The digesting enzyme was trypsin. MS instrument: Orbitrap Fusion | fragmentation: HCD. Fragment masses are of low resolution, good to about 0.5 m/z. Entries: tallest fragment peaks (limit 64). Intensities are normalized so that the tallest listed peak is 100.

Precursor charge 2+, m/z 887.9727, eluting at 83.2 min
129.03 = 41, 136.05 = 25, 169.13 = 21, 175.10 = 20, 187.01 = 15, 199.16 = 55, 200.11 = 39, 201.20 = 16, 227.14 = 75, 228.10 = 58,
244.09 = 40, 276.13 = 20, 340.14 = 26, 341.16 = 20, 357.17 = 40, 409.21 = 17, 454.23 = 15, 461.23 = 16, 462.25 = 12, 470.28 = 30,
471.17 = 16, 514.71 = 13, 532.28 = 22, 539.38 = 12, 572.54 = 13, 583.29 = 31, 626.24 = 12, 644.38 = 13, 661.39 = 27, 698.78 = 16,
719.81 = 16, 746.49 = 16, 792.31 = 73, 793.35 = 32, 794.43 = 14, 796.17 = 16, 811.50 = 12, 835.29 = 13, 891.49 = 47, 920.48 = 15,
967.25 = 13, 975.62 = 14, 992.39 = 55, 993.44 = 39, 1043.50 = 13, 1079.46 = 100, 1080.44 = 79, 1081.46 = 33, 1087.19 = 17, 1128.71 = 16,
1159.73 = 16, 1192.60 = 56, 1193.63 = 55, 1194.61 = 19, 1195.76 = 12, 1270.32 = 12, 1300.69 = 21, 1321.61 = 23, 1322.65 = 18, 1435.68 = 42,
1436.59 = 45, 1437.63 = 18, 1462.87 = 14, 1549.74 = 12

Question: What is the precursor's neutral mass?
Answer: By the relation M = (m/z − 1.00728) × 2, M is 1773.931 Da.

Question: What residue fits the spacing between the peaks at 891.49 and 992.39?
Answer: The peaks are 100.90 apart, matching threonine (T) with residue mass 101.05.

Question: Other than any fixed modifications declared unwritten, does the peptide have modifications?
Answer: No modification to report.

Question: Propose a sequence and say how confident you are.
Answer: LIINELSTVMEANATR - 99%

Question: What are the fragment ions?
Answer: 175.10 -> y1, 276.13 -> y2, 461.23 -> y4, 532.28 -> y5, 792.31 -> y7, 891.49 -> y8, 992.39 -> y9, 1079.46 -> y10, 1192.60 -> y11, 1321.61 -> y12, 1435.68 -> y13, 227.14 -> b2, 340.14 -> b3, 454.23 -> b4, 583.29 -> b5, 199.16 -> a2, 661.39 -> y6 or y12^2+, 793.35 -> y7 iso1, 993.44 -> y9 iso1, 1080.44 -> y10 iso1, 1322.65 -> y12 iso1, 1436.59 -> y13 iso1

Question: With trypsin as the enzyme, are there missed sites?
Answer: Count: 0.

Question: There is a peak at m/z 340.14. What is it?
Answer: m/z 340.14 = b3; the first 3 residues (LII), charge 1+.

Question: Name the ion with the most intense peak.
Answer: At m/z 1079.46: y10, corresponding to the last 10 residues (STVMEANATR), charge 1+.

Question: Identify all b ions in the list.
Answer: b2, b3, b4 and b5.